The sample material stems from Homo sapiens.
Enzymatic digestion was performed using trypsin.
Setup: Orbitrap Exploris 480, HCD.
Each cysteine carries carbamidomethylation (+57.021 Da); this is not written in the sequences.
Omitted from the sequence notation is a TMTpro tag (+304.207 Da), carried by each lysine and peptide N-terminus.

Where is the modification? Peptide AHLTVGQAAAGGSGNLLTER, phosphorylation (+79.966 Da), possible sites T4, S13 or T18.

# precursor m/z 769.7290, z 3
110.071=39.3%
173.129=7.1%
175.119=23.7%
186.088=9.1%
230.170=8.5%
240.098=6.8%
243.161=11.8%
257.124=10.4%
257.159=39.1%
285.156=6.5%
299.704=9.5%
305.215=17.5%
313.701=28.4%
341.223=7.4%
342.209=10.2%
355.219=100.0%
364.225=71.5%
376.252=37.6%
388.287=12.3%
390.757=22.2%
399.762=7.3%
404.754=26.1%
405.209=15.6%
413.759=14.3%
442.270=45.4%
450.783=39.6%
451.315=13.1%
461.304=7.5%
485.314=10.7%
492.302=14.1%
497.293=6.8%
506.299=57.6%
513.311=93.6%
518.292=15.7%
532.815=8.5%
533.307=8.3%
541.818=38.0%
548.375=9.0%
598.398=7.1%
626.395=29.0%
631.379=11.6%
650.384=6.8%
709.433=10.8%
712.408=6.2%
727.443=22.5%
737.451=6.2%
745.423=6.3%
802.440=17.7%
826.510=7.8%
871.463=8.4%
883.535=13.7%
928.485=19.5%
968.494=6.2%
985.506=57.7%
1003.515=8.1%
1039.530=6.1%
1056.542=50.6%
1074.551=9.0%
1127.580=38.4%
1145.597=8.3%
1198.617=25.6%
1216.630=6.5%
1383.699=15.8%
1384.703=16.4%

With the modification at S13, the peptide reads AHLTVGQAAAGGS[Phospho]GNLLTER. Agreement with y3 at 405.209, y4 at 518.292 and y7 at 802.440 is found for S13 but not for T18. Agreement with b4^2+ at 364.225, b6^2+ at 442.270 and b7^2+ at 506.299 is found for S13 but not for T4.

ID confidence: very strong, 99%
Annotation:
175.119 → y1
405.209 → y3
518.292 → y4
631.379 → y5
745.423 → y6
802.440 → y7
376.252 → b1
513.311 → b2
257.159 → b2^2+
626.395 → b3
313.701 → b3^2+
727.443 → b4
364.225 → b4^2+
826.510 → b5
413.759 → b5^2+
883.535 → b6
442.270 → b6^2+
506.299 → b7^2+
541.818 → b8^2+
871.463 → y8-H3PO4
928.485 → y9-H3PO4
985.506 → y10-H3PO4
1056.542 → y11-H3PO4
1127.580 → y12-H3PO4
1198.617 → y13-H3PO4
1383.699 → y15-H3PO4
709.433 → b4-H2O
355.219 → b4-H2O^2+
404.754 → b5-H2O^2+
497.293 → b7-H2O^2+
532.815 → b8-H2O^2+
533.307 → b8-NH3^2+
485.314 → a2
598.398 → a3
186.088 → GQ internal
257.124 → GQA internal
285.156 → VGQ internal
110.071 → imm(H)
305.215 → whole tag
1384.703 → y15-H3PO4 isotope